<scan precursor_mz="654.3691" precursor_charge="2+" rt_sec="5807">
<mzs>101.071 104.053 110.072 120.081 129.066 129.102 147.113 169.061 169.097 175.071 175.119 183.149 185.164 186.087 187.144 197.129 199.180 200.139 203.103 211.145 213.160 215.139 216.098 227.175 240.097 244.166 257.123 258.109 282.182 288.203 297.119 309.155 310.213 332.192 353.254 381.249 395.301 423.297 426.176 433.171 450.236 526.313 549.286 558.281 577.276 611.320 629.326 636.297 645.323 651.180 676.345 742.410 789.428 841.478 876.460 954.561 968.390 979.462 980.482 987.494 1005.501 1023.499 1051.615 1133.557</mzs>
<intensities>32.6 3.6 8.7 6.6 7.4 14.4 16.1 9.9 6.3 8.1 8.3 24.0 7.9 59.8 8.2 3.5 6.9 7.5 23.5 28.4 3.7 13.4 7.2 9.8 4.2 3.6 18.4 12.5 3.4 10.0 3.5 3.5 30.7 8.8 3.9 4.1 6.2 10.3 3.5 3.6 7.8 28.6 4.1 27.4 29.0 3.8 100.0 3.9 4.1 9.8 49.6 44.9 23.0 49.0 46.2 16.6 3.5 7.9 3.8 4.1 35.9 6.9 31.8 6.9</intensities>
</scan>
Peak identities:
147.113,y1 +K
332.192,y3 +GQ
629.326,y6 +PAE
742.410,y7 +I
841.478,y8 +V
954.561,y9 +L
1051.615,y10 +P
526.313,y10++
186.087,b2 +AN
257.123,b3 +A
129.102,y1-H2O
611.320,y6-H2O
169.061,b2-NH3
240.097,b3-NH3
450.236,b5-NH3
258.109,int(AEG)
282.182,int(APL)
310.213,int(PLV)
381.249,int(APLV)
423.297,int(PLVI)
101.071,immonium Q
Suggested sequence: ANAPLVIPAEGQK (prob. 0.99)
Formula: C58H98N16O18 | Monoisotopic mass: 1306.7245 Da | Precursor mass error: -0.7 ppm | Share of listed intensity explained: 51% | Protein match: Unconventional myosin-VIIb (MYO7B, Q6PIF6) | Protein positions: 880-892 | Taxon: Homo sapiens | Measured neutral mass: 1306.724 Da | Residues the ladder does not order: A1-N2, P8-E10, G11-Q12
Looks chimeric with: SSQESIVC[Carbamidomethyl]ELR (2+), giving b2 175.071, y1 175.119, y2 288.203, y4 577.276, y5 676.345, y6 789.428, y7 876.460, y8 1005.501, y9 1133.557

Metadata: The sample was taken from Homo sapiens. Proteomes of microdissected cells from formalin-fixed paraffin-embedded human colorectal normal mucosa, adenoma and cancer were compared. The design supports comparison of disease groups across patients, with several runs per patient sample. Recorded for this sample: material: colorectal tissue, microdissected cells (FFPE); clinical group: adenoma. Protein digestion was performed with trypsin. Dissociation method: HCD.